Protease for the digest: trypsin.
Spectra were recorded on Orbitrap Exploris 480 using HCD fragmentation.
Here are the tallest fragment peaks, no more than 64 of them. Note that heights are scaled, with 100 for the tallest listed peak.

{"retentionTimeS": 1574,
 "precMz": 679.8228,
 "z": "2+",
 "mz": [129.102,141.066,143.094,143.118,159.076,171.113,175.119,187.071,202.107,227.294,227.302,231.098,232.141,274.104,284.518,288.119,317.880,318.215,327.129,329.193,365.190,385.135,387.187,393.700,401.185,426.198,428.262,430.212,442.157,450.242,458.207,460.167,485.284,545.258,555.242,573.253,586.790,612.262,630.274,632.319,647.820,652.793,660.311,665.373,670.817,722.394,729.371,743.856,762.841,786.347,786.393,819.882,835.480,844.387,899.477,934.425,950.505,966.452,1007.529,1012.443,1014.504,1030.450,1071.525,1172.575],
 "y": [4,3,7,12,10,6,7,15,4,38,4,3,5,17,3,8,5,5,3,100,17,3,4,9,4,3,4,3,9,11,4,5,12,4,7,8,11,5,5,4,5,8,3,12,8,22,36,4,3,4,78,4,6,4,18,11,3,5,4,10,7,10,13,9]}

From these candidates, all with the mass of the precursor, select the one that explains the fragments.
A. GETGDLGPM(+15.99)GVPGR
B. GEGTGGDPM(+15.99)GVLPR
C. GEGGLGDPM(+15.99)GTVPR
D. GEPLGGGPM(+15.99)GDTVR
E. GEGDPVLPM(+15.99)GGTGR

Best fit: A

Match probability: 0.99
Peak assignments: 143.118 = internal LG-CO, 159.076 = a2, 171.113 = internal LG, 175.119 = y1, 187.071 = b2, 231.098 = internal ET, 232.141 = y2, 274.104 = internal TGD, 288.119 = b3, 327.129 = b4-H2O, 329.193 = y3, 365.190 = y7²⁺, 387.187 = internal TGDL, 393.700 = y8²⁺, 401.185 = internal PM(+15.99)GV, 428.262 = y4, 442.157 = b5-H2O, 450.242 = y9²⁺, 460.167 = b5, 485.284 = y5, 545.258 = a6, 555.242 = b6-H2O, 573.253 = b6, 586.790 = y12²⁺, 612.262 = b7-H2O, 630.274 = b7, 632.319 = y6, 647.820 = precursor-CH4SO²⁺, 665.373 = y7-CH4SO, 670.817 = precursor-H2O²⁺, 722.394 = y8-CH4SO, 729.371 = y7, 786.393 = y8, 835.480 = y9-CH4SO, 899.477 = y9, 950.505 = y10-CH4SO, 966.452 = b11-CH4SO, 1007.529 = y11-CH4SO, 1012.443 = b11-H2O, 1014.504 = y10, 1030.450 = b11, 1071.525 = y11, 1172.575 = y12